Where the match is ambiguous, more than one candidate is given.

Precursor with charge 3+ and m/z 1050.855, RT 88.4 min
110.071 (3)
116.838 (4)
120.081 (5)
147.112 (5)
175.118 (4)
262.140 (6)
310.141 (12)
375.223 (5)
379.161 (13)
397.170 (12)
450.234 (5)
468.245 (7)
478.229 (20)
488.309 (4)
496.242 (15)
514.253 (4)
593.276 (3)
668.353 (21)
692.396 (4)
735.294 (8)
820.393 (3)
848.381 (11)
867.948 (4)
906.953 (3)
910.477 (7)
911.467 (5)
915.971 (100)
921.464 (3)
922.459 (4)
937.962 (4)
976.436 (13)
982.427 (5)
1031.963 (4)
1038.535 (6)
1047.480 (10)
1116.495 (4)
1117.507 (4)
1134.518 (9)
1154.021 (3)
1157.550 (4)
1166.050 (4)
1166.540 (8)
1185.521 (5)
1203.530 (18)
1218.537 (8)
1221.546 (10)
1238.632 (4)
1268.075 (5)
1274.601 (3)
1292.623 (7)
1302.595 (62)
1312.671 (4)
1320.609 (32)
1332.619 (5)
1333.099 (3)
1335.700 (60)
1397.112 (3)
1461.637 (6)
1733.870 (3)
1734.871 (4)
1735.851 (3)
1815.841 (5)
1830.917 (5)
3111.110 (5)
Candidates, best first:
1. (-17.03)-QDEIEHLQASSVPPDSVPSLQSMGFLLDK (secure)
Modifications: cyclisation to pyroglutamate on the N-terminus; Chemical formula: C138H216N34O48S; Monoisotopic mass: 3149.5227 Da; Backbone bonds with an ion: 17 of 28; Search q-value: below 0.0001; Source protein: Pre-B-cell leukemia transcription factor-interacting protein 1 (Pbxip1, Q3TVI8); Protein's organism: Mus musculus; Observed mass: 3149.543 Da
Assignments:
110.071  immonium H
120.081  immonium F
147.112  y1
262.140  y2
310.141  int. PPD
375.223  y3
397.170  int. PPDS
488.309  y4
496.242  int. PPDSV
668.353  y12++
692.396  y6
735.294  b6
848.381  b7
906.953  y17-H2O++
910.477  y8
915.971  y17++
976.436  b8
1038.535  y9
1047.480  b9
1116.495  b10-H2O
1117.507  b10-H2O M+1
1134.518  b10
1203.530  b11-H2O
1221.546  b11
1238.632  y11
1302.595  b12-H2O
1320.609  b12
1335.700  y12
1733.870  y16
1734.871  y16 M+1
1815.841  b17
1830.917  y17

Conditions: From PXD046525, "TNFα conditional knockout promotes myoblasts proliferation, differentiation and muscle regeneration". Sample source (organism): Mus musculus. Recorded for this sample: material: primary myoblasts; genotype: floxed control (Tnf flox); time: 2 days differentiation; extract: nuclear protein fraction. The peptides result from digestion with trypsin. How were the spectra acquired? On Orbitrap Exploris 480, using HCD.